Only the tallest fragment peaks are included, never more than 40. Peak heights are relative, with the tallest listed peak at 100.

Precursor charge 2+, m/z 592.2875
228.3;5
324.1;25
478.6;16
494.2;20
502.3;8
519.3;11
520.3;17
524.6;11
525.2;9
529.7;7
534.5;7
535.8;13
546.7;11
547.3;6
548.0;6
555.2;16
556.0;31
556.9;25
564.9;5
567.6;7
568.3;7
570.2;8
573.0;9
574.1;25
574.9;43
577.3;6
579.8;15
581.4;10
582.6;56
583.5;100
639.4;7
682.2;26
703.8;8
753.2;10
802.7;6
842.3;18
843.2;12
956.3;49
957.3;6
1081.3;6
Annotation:
parent-H2O(2+) 583.5
y10 956.3
y8 682.2
y4 324.1
y6 494.2
y9 842.3
y10(2+) 478.6
y11(2+) 535.8
b4 502.3
Candidates, best first:
- LNNC[Carbamidomethyl]GMGIGGGK[Label:13C(6)]: 99%
Calculated mass: 1182.5581 Da; Share of listed intensity explained: 40%; Bond coverage: 6 of 11; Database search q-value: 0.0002; Taxon: Mus musculus; Observed mass: 1182.560 Da; Order taken from the database: G5-M6, G7-I8, G9-K12

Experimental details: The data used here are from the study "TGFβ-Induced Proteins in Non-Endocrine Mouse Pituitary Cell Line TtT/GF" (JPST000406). In terms of species, the sample is from Mus musculus. Protein digestion was performed with trypsin. The peptides were measured on LTQ Orbitrap. Fragments were measured at unit resolution, so match them within 0.5 m/z.